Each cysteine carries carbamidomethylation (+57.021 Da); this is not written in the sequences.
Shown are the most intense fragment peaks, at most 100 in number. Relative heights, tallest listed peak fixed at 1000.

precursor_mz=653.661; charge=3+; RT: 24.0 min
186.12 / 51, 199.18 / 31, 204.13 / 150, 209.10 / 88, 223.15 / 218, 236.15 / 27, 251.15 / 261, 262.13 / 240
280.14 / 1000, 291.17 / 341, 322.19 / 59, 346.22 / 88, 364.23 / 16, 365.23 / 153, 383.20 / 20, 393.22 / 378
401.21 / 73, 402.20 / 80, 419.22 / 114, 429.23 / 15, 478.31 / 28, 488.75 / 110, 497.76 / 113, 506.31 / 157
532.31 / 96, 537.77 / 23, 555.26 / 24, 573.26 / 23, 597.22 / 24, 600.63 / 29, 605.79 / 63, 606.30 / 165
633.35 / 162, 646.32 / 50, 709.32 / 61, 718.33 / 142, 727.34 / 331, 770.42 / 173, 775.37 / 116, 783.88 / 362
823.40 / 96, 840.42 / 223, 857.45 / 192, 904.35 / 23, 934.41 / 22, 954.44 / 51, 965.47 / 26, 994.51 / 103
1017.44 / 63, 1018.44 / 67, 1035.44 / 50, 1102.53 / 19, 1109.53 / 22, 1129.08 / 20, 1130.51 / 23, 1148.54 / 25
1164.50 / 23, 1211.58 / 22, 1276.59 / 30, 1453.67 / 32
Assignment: AAHLLGGETDHSHTLQSGK
Assignment confidence: 99%
Monoisotopic mass: 1957.9606 Da | Cleavages seen: 14 of 18 | From protein: Fetuin B (fetub, A0A1S3KK24) | Observed mass: 1957.961 Da | Residues the ladder does not order: G6-E8, G18-K19
Peaks accounted for:
280.14  b3
393.22  b4
783.88  y15++
291.17  y3
727.34  y14++
251.15  int. HL
262.13  b3-H2O
840.42  y16++
223.15  int. HL-CO
857.45  y8
770.42  y7
606.30  y17+++
633.35  y6
506.31  b5
365.23  a4
204.13  y2
718.33  y14-H2O++
775.37  y15-NH3++
419.22  y4
497.76  y9++
488.75  y9-H2O++
994.51  y9
532.31  y5
209.10  int. AH
402.20  y4-NH3
401.21  y4-H2O
605.79  y11++
322.19  int. AHL
186.12  y2-H2O
1453.67  y14
478.31  a5
965.47  b10
555.26  y10++
1109.53  y10
1102.53  b11
364.23  int. HLL
429.23  y8++

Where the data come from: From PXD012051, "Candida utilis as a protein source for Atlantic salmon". The analysed material came from Salmo salar. Sample details: material: blood plasma. The protease used was trypsin. Instrument | Q Exactive.